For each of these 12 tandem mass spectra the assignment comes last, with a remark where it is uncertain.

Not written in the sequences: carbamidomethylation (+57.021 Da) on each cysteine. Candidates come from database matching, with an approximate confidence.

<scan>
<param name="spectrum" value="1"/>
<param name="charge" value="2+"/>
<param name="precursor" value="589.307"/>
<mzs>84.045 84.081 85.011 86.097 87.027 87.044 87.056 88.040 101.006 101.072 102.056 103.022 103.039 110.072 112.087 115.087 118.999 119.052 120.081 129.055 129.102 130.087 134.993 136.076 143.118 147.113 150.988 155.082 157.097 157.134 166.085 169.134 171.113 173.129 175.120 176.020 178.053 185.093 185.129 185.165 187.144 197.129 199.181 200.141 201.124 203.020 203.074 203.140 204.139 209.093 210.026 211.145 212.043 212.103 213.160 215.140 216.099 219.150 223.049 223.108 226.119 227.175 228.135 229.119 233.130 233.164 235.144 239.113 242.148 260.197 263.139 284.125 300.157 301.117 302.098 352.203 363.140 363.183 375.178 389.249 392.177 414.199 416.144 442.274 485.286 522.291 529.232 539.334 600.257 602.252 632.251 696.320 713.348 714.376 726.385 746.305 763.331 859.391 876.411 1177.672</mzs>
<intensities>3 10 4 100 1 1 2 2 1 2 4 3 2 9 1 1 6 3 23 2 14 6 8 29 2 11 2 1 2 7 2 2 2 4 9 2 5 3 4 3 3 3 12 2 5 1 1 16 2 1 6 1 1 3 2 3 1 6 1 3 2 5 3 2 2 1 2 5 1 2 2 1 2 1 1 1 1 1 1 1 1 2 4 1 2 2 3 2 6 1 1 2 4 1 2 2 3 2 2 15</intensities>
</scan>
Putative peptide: ALNDADIYVIA
Chance of being right: 75%
Fragment assignments: 86.097 is immonium L/I; 87.056 is immonium N; 88.040 is immonium D; 136.076 is immonium Y; 157.134 is a2; 185.129 is b2; 203.140 is y2; 300.157 is internal ADI; 301.117 is internal NDA; 302.098 is internal DAD; 414.199 is b4; 416.144 is internal NDAD; 696.320 is b7-NH3; 713.348 is b7; 859.391 is b8-NH3; 876.411 is b8

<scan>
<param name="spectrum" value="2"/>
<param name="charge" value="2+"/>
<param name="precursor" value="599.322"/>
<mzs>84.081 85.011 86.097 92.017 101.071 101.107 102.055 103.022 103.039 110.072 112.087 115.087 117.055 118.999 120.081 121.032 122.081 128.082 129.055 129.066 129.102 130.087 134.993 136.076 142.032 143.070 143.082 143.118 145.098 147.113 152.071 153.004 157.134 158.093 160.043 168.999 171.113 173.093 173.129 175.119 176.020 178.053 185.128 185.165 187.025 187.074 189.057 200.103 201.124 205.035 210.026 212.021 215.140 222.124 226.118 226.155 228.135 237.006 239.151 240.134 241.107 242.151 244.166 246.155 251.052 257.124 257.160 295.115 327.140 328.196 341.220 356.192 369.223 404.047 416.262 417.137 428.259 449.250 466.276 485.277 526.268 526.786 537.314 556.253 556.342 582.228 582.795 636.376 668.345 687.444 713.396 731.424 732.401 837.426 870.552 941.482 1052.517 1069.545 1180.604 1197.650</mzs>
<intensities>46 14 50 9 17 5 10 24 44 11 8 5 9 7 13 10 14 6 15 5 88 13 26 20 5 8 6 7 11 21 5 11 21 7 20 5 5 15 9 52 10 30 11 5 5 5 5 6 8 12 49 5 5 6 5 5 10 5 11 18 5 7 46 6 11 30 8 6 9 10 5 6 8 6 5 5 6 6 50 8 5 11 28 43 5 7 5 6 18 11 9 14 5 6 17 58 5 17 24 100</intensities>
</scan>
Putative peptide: KQSW(diox)VAPPPR
Chance of being right: 90%
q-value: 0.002; Organism: Saccharomyces cerevisiae
Fragment assignments: 84.081 is immonium K-NH3; 101.071 is immonium Q; 101.107 is a1; 112.087 is immonium R-NH3; 158.093 is y1-NH3; 175.119 is y1; 239.151 is b2-H2O; 240.134 is b2-NH3; 257.160 is b2; 369.223 is y3; 449.250 is y4-NH3; 466.276 is y4; 526.268 is y9-H2O^2; 537.314 is y5; 636.376 is y6; 837.426 is y7-NH3; 941.482 is y8; 1052.517 is y9-NH3; 1069.545 is y9

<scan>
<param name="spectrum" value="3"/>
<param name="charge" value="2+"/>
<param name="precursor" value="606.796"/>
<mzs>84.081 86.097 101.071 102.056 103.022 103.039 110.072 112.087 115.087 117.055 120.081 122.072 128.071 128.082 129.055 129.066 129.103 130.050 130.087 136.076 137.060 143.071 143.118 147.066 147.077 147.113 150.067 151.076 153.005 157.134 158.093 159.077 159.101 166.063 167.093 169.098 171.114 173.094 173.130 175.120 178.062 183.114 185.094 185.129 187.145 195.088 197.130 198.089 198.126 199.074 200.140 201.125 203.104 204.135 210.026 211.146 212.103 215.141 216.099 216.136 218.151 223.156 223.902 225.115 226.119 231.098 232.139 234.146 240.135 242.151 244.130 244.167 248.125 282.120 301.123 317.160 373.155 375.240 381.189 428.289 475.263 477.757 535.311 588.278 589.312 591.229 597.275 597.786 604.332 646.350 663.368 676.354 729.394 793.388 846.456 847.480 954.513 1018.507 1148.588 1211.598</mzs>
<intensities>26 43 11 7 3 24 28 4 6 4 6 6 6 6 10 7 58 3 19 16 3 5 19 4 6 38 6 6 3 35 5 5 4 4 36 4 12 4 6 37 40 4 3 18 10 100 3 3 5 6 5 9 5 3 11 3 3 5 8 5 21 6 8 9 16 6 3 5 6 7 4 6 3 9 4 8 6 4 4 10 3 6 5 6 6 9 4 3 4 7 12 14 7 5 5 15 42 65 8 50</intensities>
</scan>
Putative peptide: GHPQM(ox)MSPLAK
Chance of being right: 75%
Alternative assignments: GHPQMM(ox)SPLAK (20%)
The fragments leave the site open.
Organism: Saccharomyces cerevisiae
Fragment assignments for the leading candidate: 84.081 is immonium K-NH3; 86.097 is immonium L/I; 101.071 is immonium Q; 110.072 is immonium H; 129.103 is y1-H2O; 130.087 is y1-NH3; 147.113 is y1; 167.093 is a2; 195.088 is b2; 200.140 is y2-H2O; 201.125 is y2-NH3; 218.151 is y2; 373.155 is internal PQM(ox); 428.289 is y4; 591.229 is internal PQM(ox)MS; 597.786 is precursor-H2O^2; 646.350 is y6; 729.394 is y7-CH4SO; 793.388 is y7; 954.513 is y9-CH4SO; 1018.507 is y9

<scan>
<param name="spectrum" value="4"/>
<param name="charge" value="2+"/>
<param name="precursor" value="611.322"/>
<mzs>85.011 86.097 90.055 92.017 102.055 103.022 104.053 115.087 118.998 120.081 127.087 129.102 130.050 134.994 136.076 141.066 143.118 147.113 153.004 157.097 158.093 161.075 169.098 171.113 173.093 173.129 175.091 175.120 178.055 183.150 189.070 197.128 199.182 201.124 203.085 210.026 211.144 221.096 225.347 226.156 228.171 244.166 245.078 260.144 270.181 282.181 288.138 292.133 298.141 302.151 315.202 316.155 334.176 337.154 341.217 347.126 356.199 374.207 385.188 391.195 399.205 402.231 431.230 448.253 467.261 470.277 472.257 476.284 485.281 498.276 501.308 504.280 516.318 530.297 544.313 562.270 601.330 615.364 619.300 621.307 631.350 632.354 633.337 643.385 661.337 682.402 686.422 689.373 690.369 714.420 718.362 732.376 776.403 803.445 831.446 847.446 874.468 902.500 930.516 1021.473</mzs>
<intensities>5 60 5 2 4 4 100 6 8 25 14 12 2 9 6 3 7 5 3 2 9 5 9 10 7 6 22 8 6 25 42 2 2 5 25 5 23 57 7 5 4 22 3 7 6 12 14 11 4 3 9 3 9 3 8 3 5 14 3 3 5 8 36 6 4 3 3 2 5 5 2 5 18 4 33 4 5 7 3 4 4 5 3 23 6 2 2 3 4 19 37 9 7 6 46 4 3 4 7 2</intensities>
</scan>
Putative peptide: MGVPIYGIVAMA
Chance of being right: 99%
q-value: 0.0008; Organism: Saccharomyces cerevisiae
Fragment assignments: 86.097 is immonium L/I; 90.055 is y1; 104.053 is immonium M; 136.076 is immonium Y; 161.075 is a2; 189.070 is b2; 203.085 is y2-H2O; 221.096 is y2; 260.144 is a3; 270.181 is internal GIV; 288.138 is b3; 292.133 is y3; 302.151 is internal VAM; 334.176 is internal IYG; 341.217 is internal GIVA; 374.207 is internal PIY; 385.188 is b4; 431.230 is internal PIYG; 470.277 is a5; 498.276 is b5; 504.280 is y5; 544.313 is internal PIYGI; 643.385 is internal PIYGIV; 661.337 is b6; 690.369 is a7; 718.362 is b7; 803.445 is a8; 831.446 is b8; 930.516 is b9

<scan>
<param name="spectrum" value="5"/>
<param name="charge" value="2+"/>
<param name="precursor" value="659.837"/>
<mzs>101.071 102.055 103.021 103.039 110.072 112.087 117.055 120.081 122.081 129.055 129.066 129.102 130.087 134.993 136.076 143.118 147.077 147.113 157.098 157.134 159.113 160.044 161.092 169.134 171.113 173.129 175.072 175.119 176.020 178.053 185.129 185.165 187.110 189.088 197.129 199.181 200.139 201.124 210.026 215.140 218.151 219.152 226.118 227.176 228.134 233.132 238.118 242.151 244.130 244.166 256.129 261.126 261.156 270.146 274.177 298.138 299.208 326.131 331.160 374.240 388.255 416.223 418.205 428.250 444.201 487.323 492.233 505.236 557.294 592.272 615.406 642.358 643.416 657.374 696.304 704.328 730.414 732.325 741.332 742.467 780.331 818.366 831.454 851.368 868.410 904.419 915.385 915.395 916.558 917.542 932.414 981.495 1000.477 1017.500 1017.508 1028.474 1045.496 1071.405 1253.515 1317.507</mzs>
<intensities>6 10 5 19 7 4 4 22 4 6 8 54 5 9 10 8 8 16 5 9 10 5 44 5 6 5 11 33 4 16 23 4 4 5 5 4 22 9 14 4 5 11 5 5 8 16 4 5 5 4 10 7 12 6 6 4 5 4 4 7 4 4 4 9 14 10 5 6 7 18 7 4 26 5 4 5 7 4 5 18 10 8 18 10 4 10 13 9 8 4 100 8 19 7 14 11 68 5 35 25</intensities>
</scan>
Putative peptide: AKVEEM(ox)NNIIAA
Chance of being right: 99%
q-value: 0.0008
Fragment assignments: 102.055 is immonium E; 161.092 is y2; 200.139 is b2; 274.177 is y3; 299.208 is b3; 428.250 is b4; 557.294 is b5; 704.328 is b6; 818.366 is b7; 868.410 is b8-CH4SO; 904.419 is a8; 915.385 is b8-NH3; 932.414 is b8; 981.495 is b9-CH4SO; 1017.500 is a9; 1028.474 is b9-NH3; 1045.496 is b9

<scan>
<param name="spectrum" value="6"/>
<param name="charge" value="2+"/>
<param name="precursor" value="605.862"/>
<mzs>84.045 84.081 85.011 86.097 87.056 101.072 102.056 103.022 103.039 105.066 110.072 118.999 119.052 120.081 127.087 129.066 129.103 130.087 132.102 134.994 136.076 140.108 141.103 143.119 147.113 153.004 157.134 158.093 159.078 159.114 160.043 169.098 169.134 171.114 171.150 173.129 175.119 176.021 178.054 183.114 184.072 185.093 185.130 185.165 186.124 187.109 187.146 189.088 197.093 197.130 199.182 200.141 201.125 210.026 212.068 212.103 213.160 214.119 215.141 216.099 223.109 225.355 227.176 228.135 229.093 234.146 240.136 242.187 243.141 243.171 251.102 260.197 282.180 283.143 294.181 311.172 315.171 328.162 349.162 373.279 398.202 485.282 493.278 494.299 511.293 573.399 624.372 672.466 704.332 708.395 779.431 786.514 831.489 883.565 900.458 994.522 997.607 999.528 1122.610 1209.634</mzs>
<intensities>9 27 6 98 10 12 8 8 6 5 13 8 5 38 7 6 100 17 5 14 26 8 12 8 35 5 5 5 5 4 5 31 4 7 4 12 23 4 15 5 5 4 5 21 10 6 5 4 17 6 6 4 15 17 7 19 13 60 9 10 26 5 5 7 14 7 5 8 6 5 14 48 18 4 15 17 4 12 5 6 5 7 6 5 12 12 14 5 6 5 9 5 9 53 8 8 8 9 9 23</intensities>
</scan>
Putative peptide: VNNPNVSLIKI
Chance of being right: 99%
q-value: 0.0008
Fragment assignments: 84.081 is immonium K-NH3; 86.097 is immonium L/I; 87.056 is immonium N; 132.102 is y1; 186.124 is a2; 197.093 is b2-NH3; 214.119 is b2; 242.187 is y2-H2O; 243.171 is y2-NH3; 260.197 is y2; 311.172 is internal PNV; 328.162 is b3; 373.279 is y3; 398.202 is internal PNVS; 573.399 is y5; 624.372 is internal PNVSLI; 672.466 is y6; 786.514 is y7; 883.565 is y8; 997.607 is y9

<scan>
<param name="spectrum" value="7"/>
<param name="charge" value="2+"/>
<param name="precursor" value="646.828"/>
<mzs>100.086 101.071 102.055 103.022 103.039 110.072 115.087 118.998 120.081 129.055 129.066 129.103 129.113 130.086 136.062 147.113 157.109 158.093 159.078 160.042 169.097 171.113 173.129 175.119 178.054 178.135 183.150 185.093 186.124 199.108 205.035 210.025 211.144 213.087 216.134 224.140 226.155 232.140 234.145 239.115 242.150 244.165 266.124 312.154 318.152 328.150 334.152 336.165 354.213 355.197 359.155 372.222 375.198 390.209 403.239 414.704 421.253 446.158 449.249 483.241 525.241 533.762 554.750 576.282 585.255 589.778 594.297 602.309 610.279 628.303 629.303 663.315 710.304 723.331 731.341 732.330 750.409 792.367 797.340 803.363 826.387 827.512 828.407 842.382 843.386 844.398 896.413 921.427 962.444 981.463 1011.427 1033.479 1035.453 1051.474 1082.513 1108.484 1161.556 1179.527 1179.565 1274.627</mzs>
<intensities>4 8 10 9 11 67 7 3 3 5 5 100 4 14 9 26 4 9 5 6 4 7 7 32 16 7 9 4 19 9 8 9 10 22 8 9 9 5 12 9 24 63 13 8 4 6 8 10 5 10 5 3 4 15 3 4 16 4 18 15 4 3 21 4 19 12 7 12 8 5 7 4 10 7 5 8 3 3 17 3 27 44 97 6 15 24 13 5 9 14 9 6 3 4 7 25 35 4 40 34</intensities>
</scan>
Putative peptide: IPTHP(ox)ETEQPK
Chance of being right: 60%
Alternative assignments: IPTH(ox)PETEQPK (15%)
The fragments leave the site open.
Fragment assignments for the leading candidate: 101.071 is immonium Q; 102.055 is immonium E; 110.072 is immonium H; 129.103 is y1-H2O; 130.086 is y1-NH3; 147.113 is y1; 183.150 is a2; 211.144 is b2; 226.155 is y2-H2O; 244.165 is y2; 336.165 is internal PTH; 354.213 is y3-H2O; 355.197 is y3-NH3; 359.155 is internal TEQ; 372.222 is y3; 421.253 is a4; 449.249 is b4; 525.241 is b9^2; 602.309 is y5; 826.387 is y7-H2O; 844.398 is y7; 921.427 is b8; 981.463 is y8; 1082.513 is y9; 1161.556 is y10-H2O; 1179.565 is y10

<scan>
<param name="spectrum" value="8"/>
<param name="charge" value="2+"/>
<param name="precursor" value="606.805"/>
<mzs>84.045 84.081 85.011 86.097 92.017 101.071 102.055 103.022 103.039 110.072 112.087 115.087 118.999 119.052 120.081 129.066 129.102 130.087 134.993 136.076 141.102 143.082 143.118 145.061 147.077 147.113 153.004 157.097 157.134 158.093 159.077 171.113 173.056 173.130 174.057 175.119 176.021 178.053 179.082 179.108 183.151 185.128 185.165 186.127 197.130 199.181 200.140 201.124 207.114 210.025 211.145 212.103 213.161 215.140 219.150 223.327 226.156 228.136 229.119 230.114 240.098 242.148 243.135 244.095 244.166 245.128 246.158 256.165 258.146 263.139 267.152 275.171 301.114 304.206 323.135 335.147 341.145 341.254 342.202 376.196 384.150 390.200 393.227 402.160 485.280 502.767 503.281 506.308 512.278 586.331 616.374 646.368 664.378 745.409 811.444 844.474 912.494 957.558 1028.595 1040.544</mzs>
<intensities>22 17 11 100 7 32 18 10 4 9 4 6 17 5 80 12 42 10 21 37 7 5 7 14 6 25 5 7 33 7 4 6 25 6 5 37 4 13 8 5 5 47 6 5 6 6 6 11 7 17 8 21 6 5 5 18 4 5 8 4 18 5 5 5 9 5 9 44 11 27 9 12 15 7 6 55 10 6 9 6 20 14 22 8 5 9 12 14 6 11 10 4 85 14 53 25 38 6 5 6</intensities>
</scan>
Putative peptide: (carb)-EQTFGTLFAR
Chance of being right: 90%
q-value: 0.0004
Fragment assignments: 84.045 is immonium E-H2O; 86.097 is immonium L/I; 101.071 is immonium Q; 102.055 is immonium E; 112.087 is immonium R-NH3; 120.081 is immonium F; 145.061 is a1; 158.093 is y1-NH3; 173.056 is b1; 174.057 is b1 isotope; 175.119 is y1; 246.158 is y2; 301.114 is b2; 376.196 is y3-NH3; 384.150 is b3-H2O; 393.227 is y3; 402.160 is b3; 506.308 is y4; 646.368 is y6-H2O; 664.378 is y6; 811.444 is y7; 912.494 is y8; 1040.544 is y9

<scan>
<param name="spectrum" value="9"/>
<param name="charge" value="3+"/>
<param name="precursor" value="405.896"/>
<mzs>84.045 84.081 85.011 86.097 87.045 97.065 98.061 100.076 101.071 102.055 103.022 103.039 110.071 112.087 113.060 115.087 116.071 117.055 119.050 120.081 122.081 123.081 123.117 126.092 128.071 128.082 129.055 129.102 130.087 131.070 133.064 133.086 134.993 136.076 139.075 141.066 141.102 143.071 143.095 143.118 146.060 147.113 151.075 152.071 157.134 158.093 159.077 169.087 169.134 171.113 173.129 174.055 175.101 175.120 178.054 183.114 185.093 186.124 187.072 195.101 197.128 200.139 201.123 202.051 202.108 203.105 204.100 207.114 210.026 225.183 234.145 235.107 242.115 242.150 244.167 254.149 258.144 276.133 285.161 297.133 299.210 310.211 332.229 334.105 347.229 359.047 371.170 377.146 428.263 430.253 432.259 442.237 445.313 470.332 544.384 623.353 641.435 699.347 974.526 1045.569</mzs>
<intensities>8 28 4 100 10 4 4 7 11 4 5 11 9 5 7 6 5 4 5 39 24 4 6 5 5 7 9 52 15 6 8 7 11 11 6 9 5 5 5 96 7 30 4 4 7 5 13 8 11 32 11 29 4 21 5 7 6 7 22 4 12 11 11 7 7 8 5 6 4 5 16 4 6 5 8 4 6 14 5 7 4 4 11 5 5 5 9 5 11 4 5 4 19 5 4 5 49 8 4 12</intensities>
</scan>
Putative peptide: AVADW(diox)PVLGKK
Chance of being right: 90%
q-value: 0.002; Organism: Saccharomyces cerevisiae
Fragment assignments: 84.081 is immonium K-NH3; 86.097 is immonium L/I; 129.102 is y1-H2O; 130.087 is y1-NH3; 143.118 is a2; 147.113 is y1; 171.113 is b2; 242.150 is b3; 299.210 is internal LGK; 310.211 is internal PVL; 332.229 is y3; 430.253 is y7^2; 445.313 is y4; 544.384 is y5; 641.435 is y6; 974.526 is y8; 1045.569 is y9

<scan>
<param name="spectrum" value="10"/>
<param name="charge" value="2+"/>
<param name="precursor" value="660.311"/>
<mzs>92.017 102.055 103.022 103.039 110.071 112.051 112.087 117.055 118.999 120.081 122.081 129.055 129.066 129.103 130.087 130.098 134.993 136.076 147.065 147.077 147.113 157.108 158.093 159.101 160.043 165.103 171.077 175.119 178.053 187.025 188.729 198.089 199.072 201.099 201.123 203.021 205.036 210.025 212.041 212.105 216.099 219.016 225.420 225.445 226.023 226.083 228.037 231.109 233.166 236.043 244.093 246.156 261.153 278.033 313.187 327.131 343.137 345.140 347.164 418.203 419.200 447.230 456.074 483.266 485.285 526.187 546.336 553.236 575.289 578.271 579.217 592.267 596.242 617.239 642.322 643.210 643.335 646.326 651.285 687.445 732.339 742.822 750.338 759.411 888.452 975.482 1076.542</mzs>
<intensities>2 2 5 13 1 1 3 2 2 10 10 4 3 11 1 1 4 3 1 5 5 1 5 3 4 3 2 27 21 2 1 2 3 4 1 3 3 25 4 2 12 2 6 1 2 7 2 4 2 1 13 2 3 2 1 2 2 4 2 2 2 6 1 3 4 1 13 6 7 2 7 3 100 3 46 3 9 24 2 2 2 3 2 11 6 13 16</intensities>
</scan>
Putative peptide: NETSEIAQANSR
Chance of being right: 99%
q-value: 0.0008; Organism: Saccharomyces cerevisiae
Fragment assignments: 102.055 is immonium E; 112.087 is immonium R-NH3; 157.108 is y1-H2O; 158.093 is y1-NH3; 175.119 is y1; 216.099 is a2; 226.083 is b2-H2O; 244.093 is b2; 313.187 is internal IAQ; 327.131 is b3-H2O; 345.140 is b3; 447.230 is y4; 575.289 is y5; 646.326 is y6; 759.411 is y7; 888.452 is y8; 975.482 is y9; 1076.542 is y10

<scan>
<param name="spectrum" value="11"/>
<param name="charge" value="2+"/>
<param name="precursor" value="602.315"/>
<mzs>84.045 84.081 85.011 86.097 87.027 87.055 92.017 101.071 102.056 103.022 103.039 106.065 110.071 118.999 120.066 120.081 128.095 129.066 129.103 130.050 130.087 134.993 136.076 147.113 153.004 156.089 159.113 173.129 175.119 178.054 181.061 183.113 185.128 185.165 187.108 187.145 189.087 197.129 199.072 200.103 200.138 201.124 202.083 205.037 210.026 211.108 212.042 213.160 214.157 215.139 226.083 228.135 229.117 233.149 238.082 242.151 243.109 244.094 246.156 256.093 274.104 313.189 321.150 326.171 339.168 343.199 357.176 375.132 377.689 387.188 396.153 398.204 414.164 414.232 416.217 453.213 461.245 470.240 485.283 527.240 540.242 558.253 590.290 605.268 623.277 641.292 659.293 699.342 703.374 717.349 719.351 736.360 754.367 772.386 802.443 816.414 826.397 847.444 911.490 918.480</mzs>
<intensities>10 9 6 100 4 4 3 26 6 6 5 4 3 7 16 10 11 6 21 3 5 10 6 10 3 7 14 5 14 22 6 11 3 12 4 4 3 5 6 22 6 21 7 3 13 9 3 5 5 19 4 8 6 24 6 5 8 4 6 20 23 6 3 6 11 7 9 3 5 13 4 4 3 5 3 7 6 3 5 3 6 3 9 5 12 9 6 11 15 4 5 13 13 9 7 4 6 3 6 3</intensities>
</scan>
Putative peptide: EVQNSTLAQLT
Chance of being right: 99%
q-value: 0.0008; Organism: Saccharomyces cerevisiae
Fragment assignments: 84.045 is immonium E-H2O; 86.097 is immonium L/I; 87.055 is immonium N; 101.071 is immonium Q; 102.056 is a1; 120.066 is y1; 201.124 is a2; 211.108 is b2-H2O; 215.139 is y2-H2O; 229.117 is b2; 233.149 is y2; 313.189 is internal LAQ; 339.168 is b3-H2O; 343.199 is y3-H2O; 357.176 is b3; 414.232 is y4-H2O; 416.217 is internal NSTL; 453.213 is b4-H2O; 540.242 is b5-H2O; 558.253 is b5; 641.292 is b6-H2O; 659.293 is b6; 754.367 is b7-H2O; 772.386 is b7; 826.397 is b8-NH3; 847.444 is y8

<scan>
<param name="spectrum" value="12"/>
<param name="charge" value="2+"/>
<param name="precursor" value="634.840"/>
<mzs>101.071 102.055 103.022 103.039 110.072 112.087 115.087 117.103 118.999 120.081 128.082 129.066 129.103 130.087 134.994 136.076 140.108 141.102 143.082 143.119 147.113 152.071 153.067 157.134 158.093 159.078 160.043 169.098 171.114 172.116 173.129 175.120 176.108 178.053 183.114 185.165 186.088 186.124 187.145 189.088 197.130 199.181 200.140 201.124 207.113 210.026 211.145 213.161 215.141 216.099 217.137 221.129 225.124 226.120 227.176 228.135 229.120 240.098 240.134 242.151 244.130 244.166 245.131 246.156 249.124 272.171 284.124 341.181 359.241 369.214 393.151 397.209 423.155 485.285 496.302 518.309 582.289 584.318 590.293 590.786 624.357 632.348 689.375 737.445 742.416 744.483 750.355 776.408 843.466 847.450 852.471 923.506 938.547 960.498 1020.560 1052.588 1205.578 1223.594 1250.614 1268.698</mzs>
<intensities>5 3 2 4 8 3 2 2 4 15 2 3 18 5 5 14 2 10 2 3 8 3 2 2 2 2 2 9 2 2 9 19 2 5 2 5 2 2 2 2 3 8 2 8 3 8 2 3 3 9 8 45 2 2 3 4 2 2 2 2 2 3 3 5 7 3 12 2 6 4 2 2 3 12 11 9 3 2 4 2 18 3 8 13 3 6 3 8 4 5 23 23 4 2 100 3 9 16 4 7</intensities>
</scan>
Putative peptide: TFPADIQHLAR
Chance of being right: 99%
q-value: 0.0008; Organism: Saccharomyces cerevisiae
Fragment assignments: 101.071 is immonium Q; 110.072 is immonium H; 112.087 is immonium R-NH3; 120.081 is immonium F; 141.102 is internal PA-CO; 158.093 is y1-NH3; 169.098 is internal PA; 175.120 is y1; 201.124 is internal DI-CO; 221.129 is a2; 229.120 is internal DI; 242.151 is internal IQ; 245.131 is internal FP; 246.156 is y2; 249.124 is b2; 284.124 is internal PAD; 359.241 is y3; 397.209 is internal PADI; 496.302 is y4; 584.318 is y10^2; 624.357 is y5; 737.445 is y6; 852.471 is y7; 923.506 is y8; 1020.560 is y9

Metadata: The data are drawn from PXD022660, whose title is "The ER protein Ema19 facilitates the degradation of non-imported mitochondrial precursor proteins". The study's record names Chlamydomonas reinhardtii and Saccharomyces cerevisiae. Proteins were proteolysed with trypsin. Instrument for these spectra: Q Exactive HF. Multiply charged fragments may be listed at their singly charged m/z, since the data were charge-deconvoluted.